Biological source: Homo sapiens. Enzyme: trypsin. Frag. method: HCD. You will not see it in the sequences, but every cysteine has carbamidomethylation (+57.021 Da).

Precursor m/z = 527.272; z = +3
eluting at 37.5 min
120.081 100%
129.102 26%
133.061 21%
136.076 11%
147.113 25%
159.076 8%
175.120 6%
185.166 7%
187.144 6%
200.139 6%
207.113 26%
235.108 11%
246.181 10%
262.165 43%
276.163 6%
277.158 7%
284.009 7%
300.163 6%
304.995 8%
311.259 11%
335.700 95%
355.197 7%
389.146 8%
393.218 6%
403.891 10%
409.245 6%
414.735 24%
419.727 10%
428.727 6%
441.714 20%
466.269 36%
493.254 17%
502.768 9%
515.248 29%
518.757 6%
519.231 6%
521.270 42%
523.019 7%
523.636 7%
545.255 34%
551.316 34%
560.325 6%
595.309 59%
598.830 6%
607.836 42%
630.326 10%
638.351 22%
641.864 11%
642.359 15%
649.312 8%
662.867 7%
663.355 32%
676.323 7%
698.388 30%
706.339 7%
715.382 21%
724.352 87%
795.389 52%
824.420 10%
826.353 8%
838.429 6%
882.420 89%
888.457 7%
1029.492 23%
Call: PKEPVFSAEEGYVK (very strong, 99%)
PTMs: none
Elemental formula: C73H110N16O23
Monoisotopic mass: 1578.7930 Da
Bonds covered: 10 of 13
Organism: Homo sapiens
Measured neutral mass: 1578.794 Da
Order taken from the database: P1-E3, P4-V5
Interpreted peaks: F immonium (120.08) | y8 (882.42) | y6 (724.35) | y5 (595.31) | y7 (795.39) | prec-H2O+++ (521.27) | y4 (466.27) | b5 (551.32) | b6 (698.39) | y9++ (515.25) | int. FS-CO (207.11) | y1-H2O (129.10) | y1 (147.11) | y9 (1029.49) | y8++ (441.71) | b9++ (493.25) | int. FS (235.11) | Y immonium (136.08) | y2 (246.18) | b8-H2O++ (419.73) | int. SA (159.08) | y6-H2O (706.34) | b3 (355.20) | y3 (409.25) | b5++ (276.16) | b7++ (393.22)